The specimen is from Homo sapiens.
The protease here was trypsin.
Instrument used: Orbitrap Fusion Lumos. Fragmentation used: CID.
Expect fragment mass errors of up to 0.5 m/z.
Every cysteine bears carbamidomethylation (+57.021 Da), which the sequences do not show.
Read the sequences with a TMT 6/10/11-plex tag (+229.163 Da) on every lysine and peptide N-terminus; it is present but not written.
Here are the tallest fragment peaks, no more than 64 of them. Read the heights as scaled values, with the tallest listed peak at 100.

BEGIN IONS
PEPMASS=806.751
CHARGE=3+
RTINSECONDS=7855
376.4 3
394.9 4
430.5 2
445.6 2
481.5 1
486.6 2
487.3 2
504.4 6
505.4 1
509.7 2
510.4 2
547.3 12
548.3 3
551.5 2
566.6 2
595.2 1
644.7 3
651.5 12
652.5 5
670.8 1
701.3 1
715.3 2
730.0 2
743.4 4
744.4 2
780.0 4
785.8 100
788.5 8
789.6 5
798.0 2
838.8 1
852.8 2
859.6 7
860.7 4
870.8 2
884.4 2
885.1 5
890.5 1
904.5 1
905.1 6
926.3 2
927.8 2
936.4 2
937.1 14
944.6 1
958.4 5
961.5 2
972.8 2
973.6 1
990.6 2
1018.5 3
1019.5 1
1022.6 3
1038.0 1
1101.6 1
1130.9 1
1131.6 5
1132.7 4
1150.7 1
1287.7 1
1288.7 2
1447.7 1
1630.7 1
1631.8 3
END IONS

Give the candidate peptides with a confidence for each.
1) DSDPVM(+15.99)AGIGEEIAHFQK: very strong

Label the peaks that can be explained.
- y1, 376.4
- y2, 504.4
- y3, 651.5
- y4, 788.5
- y4 2+, 394.9
- y5, 859.6
- y9, 1287.7
- y9 2+, 644.7
- y15 2+, 936.4
- b3, 547.3
- b5, 743.4
- b7, 961.5
- b8, 1018.5
- b9, 1131.6
- y2 13C, 505.4
- b3 13C, 548.3
- y3 13C, 652.5
- b5 13C, 744.4
- y4 13C, 789.6
- y5 13C, 860.7
- b8 13C, 1019.5
- b9 13C, 1132.7